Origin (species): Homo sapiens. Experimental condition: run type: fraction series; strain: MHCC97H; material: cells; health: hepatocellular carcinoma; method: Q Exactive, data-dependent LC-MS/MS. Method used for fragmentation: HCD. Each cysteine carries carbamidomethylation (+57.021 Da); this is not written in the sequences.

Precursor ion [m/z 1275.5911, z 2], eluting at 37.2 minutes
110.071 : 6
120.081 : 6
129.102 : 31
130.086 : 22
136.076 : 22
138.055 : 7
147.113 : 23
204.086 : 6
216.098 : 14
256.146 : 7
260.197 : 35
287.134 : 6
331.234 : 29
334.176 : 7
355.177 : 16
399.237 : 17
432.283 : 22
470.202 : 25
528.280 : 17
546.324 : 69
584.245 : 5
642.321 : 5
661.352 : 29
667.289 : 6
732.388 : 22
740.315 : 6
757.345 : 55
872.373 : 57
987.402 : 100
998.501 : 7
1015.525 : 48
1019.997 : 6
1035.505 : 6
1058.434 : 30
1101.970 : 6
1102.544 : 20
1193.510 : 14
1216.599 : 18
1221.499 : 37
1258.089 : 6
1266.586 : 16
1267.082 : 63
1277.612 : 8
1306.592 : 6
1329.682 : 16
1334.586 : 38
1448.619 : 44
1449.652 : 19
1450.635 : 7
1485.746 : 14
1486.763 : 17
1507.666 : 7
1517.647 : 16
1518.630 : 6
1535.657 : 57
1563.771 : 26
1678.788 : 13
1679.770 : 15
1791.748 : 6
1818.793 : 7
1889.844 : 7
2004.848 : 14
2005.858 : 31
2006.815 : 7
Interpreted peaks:
ion	m/z
y1	147.113
y2	260.197
y3	331.234
y4	432.283
y5	546.324
y6	661.352
y7	732.388
y9	1015.525
y10	1102.544
y11	1216.599
y12	1329.682
y14	1563.771
y15	1678.788
b3	399.237
b4	528.280
b5	642.321
b6	757.345
b7	872.373
b8	987.402
b9	1058.434
b10	1221.499
b11	1334.586
b12	1448.619
b13	1535.657
b15	1818.793
b16	1889.844
b17	2004.848
y1-H2O	129.102
y1-NH3	130.086
y9-NH3	998.501
y18-NH3	2005.858
b6-NH3	740.315
b13-H2O	1517.647
b13-NH3	1518.630
b19-NH3++	1101.970
a10	1193.510
a11	1306.592
a13	1507.666
prec-H2O++	1266.586
prec-NH3++	1267.082
NT internal	216.098
NTA internal	287.134
PWA internal	355.177
PWAD internal	470.202
PWADN internal	584.245
immonium Y	136.076
Sequence: RLEENDDDAYLNSPWADNTALK - 99%
Calculated monoisotopic mass: 2549.1670 Da
Precursor mass error: +0.2 ppm
Explained intensity: 88%
Cleavages seen: 18 of 21
From protein: Cilia- and flagella-associated protein 298 (CFAP298, P57076)
Species: Homo sapiens
Precursor neutral mass: 2549.168 Da